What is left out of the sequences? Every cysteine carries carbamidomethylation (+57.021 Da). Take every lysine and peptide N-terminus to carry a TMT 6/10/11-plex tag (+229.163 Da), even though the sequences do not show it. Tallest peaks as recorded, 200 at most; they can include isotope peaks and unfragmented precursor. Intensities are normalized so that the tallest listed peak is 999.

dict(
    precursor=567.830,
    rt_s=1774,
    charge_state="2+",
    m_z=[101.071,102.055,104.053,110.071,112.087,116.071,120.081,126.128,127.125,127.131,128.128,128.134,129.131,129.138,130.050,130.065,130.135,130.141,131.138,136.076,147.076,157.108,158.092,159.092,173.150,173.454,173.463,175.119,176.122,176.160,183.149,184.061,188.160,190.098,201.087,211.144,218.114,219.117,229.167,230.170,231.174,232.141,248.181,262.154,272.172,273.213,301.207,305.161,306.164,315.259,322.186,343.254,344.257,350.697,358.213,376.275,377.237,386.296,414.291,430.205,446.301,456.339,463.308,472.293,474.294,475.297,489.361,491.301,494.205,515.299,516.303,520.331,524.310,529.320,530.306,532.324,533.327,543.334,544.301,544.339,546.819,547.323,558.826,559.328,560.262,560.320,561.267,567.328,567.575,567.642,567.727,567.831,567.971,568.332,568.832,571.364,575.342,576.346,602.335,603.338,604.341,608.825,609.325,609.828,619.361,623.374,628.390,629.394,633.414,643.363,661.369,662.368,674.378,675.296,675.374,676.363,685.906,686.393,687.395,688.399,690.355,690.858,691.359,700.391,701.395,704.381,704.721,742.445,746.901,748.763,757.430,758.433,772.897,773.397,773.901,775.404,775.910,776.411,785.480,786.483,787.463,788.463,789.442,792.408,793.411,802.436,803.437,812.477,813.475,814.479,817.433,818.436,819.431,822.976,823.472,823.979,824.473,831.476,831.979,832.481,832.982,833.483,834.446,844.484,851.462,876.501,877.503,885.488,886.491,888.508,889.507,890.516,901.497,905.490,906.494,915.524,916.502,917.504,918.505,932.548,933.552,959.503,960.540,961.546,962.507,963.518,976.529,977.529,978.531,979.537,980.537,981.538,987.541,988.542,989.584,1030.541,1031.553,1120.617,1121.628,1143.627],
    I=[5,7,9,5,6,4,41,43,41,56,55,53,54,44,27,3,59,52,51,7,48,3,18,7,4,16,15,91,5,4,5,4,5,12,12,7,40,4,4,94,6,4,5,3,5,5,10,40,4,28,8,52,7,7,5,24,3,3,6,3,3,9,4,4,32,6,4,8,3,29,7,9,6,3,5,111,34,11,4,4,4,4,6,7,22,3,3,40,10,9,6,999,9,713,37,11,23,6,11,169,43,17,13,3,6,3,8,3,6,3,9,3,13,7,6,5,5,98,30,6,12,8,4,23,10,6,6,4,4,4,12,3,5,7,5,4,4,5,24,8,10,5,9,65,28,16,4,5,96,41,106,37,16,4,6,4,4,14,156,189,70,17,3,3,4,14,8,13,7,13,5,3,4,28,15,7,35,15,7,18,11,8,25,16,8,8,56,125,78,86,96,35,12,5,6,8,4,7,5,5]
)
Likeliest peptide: IMEPLFR, very high, 99%
Modifications: only the fixed ones | Molecular formula: C50[13C]4H88N11[15N]O12S | Share of listed intensity explained: 61% | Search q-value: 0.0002 | Source protein: Serine/threonine-protein phosphatase 2A 56 kDa regulatory subunit gamma isoform (PPP2R5C, Q13362) | Organism: Homo sapiens | Neutral mass: 1133.645 Da | Order not shown by the fragments: none
Explained peaks: immonium E at 102.06; immonium M at 104.05; immonium R-17 at 112.09; immonium F at 120.08; tag reporter at 126.13; tag reporter at 127.13; tag reporter at 127.13; tag reporter at 128.13; tag reporter at 128.13; tag reporter at 129.13; tag reporter at 129.14; tag reporter at 130.14; tag reporter at 130.14; tag reporter at 131.14; y1-18 at 157.11; y1-17 at 158.09; y1 at 175.12; y1 iso1 at 176.12; tag ion at 230.17; tag ion iso1 at 231.17; y2-17 at 305.16; y2-17 iso1 at 306.16; a1 at 315.26; y2 at 322.19; b1 at 343.25; b1 iso1 at 344.26; PLF internal at 358.21; a2 at 446.30; b2 at 474.29; b2 iso1 at 475.30; y4-17 at 515.30; y4-17 iso1 at 516.30; y4 at 532.32; y4 iso1 at 533.33; precursor-18^2 at 558.83; precursor-18^2 iso1 at 559.33; precursor^2 at 567.83; precursor^2 iso1 at 568.33; precursor^2 iso2 at 568.83; a3 at 575.34; a3 iso1 at 576.35; b3 at 603.34; b3 iso1 at 604.34; y5-18 at 643.36; y5 at 661.37; y5 iso1 at 662.37; b4 at 700.39; b4 iso1 at 701.40; a5 at 785.48; a5 iso1 at 786.48; y6 at 792.41; y6 iso1 at 793.41; b5 at 813.48; b5 iso1 at 814.48; a6 at 932.55; a6 iso1 at 933.55; b6 at 960.54; b6 iso1 at 961.55

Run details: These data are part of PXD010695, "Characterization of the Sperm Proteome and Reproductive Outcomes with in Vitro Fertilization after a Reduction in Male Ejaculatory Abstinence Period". Sample from Homo sapiens. Conditions of this sample: material: sperm from semen; clinical group: normal. Enzyme: trypsin. Mass spectrometer Orbitrap Fusion, fragmentation HCD.